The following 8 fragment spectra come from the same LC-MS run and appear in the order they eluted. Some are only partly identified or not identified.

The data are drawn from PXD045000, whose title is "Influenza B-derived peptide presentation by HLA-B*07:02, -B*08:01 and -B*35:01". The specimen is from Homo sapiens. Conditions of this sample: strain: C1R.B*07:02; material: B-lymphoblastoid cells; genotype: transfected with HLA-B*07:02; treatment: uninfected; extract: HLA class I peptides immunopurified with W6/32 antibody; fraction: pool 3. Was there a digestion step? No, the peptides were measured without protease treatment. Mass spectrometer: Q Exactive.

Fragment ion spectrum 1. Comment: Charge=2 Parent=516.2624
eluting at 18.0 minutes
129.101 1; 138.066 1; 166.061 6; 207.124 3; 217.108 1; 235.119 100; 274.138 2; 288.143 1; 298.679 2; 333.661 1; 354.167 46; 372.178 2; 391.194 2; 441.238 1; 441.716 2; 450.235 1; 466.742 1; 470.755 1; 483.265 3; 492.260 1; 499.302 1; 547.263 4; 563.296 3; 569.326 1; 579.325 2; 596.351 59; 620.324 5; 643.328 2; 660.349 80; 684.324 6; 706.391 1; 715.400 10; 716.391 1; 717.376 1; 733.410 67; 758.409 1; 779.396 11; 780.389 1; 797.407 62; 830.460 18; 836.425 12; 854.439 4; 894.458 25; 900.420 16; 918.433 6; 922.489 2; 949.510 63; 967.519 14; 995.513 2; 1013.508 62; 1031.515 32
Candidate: HPHPAGM[Oxidation]RI (98%)
Mass error: -2.7 ppm | Explained intensity: 70% | Cleavages seen: 6 of 8 | Source protein: Polymerase delta-interacting protein 3 (POLDIP3, Q9BY77)
Annotated peaks: 207.124 a2, 217.108 b2-H2O, 235.119 b2, 354.167 b3-H2O, 372.178 b3, 492.260 y4, 499.302 y5-CH4SO, 563.296 y5, 596.351 y6-CH4SO, 643.328 y6-NH3, 660.349 y6, 733.410 y7-CH4SO, 797.407 y7, 830.460 y8-CH4SO, 836.425 b8-CH4SO, 894.458 y8, 900.420 b8, 1031.515 precursor

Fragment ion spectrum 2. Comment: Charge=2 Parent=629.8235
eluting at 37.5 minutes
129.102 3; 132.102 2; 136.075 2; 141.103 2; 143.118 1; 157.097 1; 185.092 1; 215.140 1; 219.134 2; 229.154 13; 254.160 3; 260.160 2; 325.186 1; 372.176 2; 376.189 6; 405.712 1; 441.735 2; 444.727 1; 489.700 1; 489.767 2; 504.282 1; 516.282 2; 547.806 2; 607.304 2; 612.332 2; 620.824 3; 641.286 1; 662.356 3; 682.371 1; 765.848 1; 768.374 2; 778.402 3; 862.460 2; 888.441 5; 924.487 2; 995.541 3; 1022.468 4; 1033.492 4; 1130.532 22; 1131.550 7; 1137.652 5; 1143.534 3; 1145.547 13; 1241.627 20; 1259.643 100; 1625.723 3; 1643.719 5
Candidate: none found

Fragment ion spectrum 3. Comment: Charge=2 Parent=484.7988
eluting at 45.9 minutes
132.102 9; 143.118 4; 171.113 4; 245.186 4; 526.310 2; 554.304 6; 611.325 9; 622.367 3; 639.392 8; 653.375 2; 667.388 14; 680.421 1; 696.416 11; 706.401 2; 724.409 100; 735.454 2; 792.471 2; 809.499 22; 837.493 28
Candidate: GPRTAALGLL (90%)
Mass error: +1.6 ppm | Explained intensity: 92% | Cleavages seen: 4 of 9 | Source protein: Reticulocalbin-2 (RCN2, Q14257)
Annotated peaks: 132.102 y1, 143.118 int. LG-CO, 171.113 int. LG, 245.186 y2, 526.310 a6, 554.304 b6, 639.392 a7, 667.388 b7, 696.416 a8, 706.401 b8-H2O, 724.409 b8, 809.499 a9, 837.493 b9

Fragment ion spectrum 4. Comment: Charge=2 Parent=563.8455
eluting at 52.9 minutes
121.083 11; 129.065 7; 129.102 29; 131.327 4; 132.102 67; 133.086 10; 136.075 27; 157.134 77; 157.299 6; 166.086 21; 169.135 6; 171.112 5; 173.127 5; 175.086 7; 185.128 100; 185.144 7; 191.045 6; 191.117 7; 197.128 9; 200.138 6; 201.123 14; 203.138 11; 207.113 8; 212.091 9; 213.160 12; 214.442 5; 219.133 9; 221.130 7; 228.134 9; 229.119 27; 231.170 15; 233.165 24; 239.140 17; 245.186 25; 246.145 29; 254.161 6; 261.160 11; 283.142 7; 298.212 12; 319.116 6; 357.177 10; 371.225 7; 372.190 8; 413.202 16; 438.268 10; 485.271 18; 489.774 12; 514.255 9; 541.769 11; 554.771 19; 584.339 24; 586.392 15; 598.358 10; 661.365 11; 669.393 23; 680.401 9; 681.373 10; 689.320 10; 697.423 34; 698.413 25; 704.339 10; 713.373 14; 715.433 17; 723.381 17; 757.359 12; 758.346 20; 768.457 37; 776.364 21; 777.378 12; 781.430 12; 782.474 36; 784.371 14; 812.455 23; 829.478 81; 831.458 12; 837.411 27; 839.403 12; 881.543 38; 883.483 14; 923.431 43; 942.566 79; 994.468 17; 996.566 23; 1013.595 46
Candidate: IALNEKLVNL (99%)
Mass error: +0.6 ppm | Explained intensity: 50% | Cleavages seen: 9 of 9 | Source protein: Eukaryotic translation initiation factor 3 subunit F (EIF3F, O00303)
Annotated peaks: 132.102 y1, 157.134 a2, 185.128 b2, 213.160 int. LV, 228.134 y2-H2O, 229.119 y2-NH3, 246.145 y2, 298.212 b3, 357.177 int. LNE, 372.190 int. NEK, 485.271 int. LNEK, 586.392 y5, 669.393 b6, 697.423 y6-H2O, 698.413 y6-NH3, 715.433 y6, 782.474 b7, 812.455 y7-NH3, 829.478 y7, 881.543 b8, 942.566 y8, 996.566 y9-NH3, 1013.595 y9

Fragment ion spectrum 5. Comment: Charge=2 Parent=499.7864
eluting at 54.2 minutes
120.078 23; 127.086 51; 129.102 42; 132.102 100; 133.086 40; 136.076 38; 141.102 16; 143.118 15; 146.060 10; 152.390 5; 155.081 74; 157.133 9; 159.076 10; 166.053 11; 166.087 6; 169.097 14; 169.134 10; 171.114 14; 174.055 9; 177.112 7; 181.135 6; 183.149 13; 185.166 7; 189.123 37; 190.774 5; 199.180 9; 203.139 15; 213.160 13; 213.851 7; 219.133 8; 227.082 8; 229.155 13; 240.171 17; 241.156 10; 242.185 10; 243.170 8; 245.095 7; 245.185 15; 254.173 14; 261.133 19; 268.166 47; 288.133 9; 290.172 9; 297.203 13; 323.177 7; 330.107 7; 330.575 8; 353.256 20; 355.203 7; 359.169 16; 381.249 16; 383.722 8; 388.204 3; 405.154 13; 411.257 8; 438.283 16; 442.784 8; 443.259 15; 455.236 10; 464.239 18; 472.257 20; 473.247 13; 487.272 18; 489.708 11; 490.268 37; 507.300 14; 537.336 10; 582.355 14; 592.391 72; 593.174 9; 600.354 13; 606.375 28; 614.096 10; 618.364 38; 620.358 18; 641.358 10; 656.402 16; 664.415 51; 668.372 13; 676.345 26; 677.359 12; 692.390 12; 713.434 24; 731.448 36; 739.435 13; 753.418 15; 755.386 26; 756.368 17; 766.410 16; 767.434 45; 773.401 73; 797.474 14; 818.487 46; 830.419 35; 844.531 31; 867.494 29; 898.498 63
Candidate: unassigned

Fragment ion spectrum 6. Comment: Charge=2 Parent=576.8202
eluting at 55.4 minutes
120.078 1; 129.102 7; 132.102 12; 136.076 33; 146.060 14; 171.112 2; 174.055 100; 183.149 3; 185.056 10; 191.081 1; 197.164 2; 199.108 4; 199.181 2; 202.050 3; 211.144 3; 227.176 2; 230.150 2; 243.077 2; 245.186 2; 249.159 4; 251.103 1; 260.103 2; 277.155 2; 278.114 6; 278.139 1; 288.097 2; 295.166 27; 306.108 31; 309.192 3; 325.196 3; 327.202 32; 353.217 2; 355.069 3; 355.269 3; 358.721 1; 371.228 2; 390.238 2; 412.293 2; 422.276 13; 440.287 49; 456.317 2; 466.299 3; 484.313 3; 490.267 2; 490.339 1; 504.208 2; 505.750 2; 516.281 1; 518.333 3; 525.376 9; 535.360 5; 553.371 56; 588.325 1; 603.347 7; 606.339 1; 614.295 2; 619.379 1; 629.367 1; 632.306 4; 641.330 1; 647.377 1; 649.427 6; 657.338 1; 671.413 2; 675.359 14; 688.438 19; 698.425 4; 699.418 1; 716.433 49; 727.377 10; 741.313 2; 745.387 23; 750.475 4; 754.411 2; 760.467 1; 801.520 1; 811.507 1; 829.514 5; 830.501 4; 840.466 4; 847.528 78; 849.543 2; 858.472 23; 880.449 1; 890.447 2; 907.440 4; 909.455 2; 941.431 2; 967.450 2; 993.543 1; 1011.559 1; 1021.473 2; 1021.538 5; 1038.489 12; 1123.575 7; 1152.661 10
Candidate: unassigned

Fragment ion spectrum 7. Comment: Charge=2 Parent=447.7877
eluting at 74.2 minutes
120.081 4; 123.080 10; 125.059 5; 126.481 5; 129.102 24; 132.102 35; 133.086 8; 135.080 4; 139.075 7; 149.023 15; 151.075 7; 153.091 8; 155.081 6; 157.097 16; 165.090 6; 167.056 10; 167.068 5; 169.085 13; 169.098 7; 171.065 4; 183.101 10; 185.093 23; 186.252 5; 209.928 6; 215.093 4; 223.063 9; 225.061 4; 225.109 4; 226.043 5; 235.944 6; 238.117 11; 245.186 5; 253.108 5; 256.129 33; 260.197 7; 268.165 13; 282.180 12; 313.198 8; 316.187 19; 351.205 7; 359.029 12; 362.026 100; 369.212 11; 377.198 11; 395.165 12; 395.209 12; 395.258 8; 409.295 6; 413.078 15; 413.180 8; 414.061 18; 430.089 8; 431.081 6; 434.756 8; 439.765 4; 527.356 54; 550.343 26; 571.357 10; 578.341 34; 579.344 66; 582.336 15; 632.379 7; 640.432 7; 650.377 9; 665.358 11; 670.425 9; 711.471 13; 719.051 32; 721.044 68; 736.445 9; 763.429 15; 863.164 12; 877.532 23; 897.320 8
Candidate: not identified

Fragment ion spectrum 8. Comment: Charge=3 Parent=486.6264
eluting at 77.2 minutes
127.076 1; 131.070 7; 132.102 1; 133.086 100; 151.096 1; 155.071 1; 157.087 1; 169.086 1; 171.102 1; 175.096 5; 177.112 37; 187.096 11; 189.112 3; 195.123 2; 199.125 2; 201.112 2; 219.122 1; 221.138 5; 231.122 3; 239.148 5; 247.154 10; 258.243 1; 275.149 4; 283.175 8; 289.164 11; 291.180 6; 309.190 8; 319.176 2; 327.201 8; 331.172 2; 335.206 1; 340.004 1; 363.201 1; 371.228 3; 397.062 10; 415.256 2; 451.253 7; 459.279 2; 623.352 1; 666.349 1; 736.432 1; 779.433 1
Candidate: no peptide assigned